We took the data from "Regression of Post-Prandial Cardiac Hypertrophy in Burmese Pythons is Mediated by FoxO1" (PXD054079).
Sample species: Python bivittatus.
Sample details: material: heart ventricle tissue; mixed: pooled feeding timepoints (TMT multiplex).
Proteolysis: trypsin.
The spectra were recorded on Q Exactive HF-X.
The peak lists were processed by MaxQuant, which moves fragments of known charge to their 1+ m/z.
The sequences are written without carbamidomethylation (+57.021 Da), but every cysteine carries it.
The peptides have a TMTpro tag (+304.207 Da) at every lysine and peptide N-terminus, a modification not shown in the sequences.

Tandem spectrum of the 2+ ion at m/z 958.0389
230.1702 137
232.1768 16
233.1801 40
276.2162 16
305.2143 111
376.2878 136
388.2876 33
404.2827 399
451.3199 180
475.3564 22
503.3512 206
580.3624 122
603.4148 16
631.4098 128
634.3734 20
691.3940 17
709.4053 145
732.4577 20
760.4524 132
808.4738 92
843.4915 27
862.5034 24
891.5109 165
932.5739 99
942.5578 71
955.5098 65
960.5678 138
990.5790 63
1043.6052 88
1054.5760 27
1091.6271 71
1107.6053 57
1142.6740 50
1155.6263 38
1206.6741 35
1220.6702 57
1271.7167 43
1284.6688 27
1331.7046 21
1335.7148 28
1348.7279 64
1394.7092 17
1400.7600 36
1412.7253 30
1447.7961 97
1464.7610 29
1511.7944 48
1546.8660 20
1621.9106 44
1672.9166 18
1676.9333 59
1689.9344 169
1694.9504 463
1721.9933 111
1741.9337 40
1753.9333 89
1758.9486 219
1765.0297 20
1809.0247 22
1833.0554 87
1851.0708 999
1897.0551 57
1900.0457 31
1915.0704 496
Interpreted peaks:
451.3199  y1 +K
580.3624  y2 +E
709.4053  y3 +E
808.4738  y4 +V
955.5098  y5 +M(+15.99)
1054.5760  y6 +V
1155.6263  y7 +T
1284.6688  y8 +E
1412.7253  y9 +Q
1511.7944  y10 +V
404.2827  b1 +V
503.3512  b2 +V
631.4098  b3 +Q
760.4524  b4 +E
960.5678  b6 +TV
1107.6053  b7 +M(+15.99)
1206.6741  b8 +V
1335.7148  b9 +E
1464.7610  b10 +E
691.3940  y3-H2O
891.5109  y5-CH4SO
990.5790  y6-CH4SO
1091.6271  y7-CH4SO
1220.6702  y8-CH4SO
1348.7279  y9-CH4SO
1394.7092  y9-H2O
1447.7961  y10-CH4SO
843.4915  b5-H2O
942.5578  b6-H2O
1043.6052  b7-CH4SO
1142.6740  b8-CH4SO
1271.7167  b9-CH4SO
1400.7600  b10-CH4SO
376.2878  a1
475.3564  a2
603.4148  a3
732.4577  a4
932.5739  a6
1915.0704  p
305.2143  cleaved tag
Sequences that fit:
- VVQETVM(+15.99)VEEK | 99%
Theoretical neutral mass: 1914.0629 Da; Matched intensity: 57%; Bond coverage: 10 of 10; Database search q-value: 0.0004; Protein's organism: Python bivittatus; Precursor neutral mass: 1914.063 Da